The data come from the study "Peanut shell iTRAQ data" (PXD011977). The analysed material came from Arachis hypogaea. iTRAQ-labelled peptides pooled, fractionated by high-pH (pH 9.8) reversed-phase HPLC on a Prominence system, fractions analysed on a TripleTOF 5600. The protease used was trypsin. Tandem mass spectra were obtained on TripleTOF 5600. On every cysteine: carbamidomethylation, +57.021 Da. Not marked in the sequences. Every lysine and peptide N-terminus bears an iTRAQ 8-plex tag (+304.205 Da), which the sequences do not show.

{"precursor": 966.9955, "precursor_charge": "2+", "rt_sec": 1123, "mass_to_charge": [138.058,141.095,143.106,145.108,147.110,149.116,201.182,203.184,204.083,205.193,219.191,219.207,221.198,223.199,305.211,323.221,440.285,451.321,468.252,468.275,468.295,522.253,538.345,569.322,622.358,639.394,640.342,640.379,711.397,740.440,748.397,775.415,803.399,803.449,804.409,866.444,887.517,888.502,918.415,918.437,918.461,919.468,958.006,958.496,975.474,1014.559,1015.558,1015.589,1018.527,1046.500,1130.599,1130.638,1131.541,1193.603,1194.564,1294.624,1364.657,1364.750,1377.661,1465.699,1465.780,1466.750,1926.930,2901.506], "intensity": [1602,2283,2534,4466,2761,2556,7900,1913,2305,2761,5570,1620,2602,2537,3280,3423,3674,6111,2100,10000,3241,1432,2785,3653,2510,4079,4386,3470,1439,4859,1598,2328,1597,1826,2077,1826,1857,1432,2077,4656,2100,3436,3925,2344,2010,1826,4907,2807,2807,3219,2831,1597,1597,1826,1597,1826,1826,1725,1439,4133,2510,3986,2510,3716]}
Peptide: YTAYDGAFTTSK (99%)
Mods: only the fixed ones; Elemental formula: C74[13C]14H133N19[15N]2O27; Calculated monoisotopic mass: 1932.0090 Da; Matched intensity: 44%; Bond coverage: 11 of 11; Neutral mass: 1931.976 Da
Marked peaks:
intact tag	305.211
a1	440.285
y1	451.321
b1	468.275
y2	538.345
b2	569.322
b3-H2O	622.358
y3	639.394
b3	640.379
y4	740.440
b4	803.449
y5	887.517
b5	918.461
p-H2O++	958.006
p-NH3++	958.496
b6	975.474
y7	1015.558
a7	1018.527
b7	1046.500
y8	1130.599
b8	1193.603
b9	1294.624
y10	1364.657
b10-H2O	1377.661
y11	1465.780